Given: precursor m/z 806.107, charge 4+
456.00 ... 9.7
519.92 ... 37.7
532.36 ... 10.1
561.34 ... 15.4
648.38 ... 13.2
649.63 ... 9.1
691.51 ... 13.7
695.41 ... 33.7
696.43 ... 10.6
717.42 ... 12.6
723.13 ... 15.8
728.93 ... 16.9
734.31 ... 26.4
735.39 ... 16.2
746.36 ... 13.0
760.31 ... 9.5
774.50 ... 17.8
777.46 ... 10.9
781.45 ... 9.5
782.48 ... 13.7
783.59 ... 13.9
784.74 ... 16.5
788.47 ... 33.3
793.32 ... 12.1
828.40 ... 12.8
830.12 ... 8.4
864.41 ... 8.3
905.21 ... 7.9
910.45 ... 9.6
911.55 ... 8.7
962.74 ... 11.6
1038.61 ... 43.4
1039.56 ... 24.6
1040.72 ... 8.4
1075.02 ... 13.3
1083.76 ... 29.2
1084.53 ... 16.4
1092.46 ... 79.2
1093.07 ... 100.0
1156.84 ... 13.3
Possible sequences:
1. [TMT6plex]-QSSYSQQPYNN[Deamidated]QGQQQNM[Oxidation]ESSGSQGGR (35%)
2. [TMT6plex]-QSSYSQQPYN[Deamidated]NQGQQQNM[Oxidation]ESSGSQGGR (30%)
3. [TMT6plex]-QSSYSQQPYNNQ[Deamidated]GQQQNM[Oxidation]ESSGSQGGR (15%)
4. [TMT6plex]-QSSYSQQPYNNQGQQQN[Deamidated]M[Oxidation]ESSGSQGGR (5%)
5. none of these (15%)
Localization is not certain.
From protein: TATA-binding protein-associated factor 2N (TAF15, Q92804)
Position in protein: 75-101
Protein's organism: Homo sapiens
Observed mass: 3220.399 Da
Fragment ions (best match):
b7(2+) 519.92
b3 532.36
y6 561.34
y7 648.38
y13(2+) 691.51
b4 695.41
b4 13C 696.43
y8-H2O 717.42
y8 735.39
b5 782.48
y9 864.41
y17(2+) 905.21
b6 910.45
y18(2+) 962.74
b7 1038.61
b7 13C 1039.56
y20(2+) 1092.46
y21(2+) 1156.84

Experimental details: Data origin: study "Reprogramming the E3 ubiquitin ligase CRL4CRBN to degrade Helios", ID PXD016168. Material from Homo sapiens was analysed. Sample details: run type: fraction series; strain: Jurkat; material: cells; health: T-cell acute lymphoblastic leukemia cell line; time: 4 hours; tmt channels: vehicle (DMSO) x3, ALV1 1 µM, ALV2 1 µM; fraction: 12. Digestion: trypsin. The spectra come from Orbitrap Fusion Lumos, and fragmentation was by CID. The fragment scans are low resolution (about ±0.5 m/z).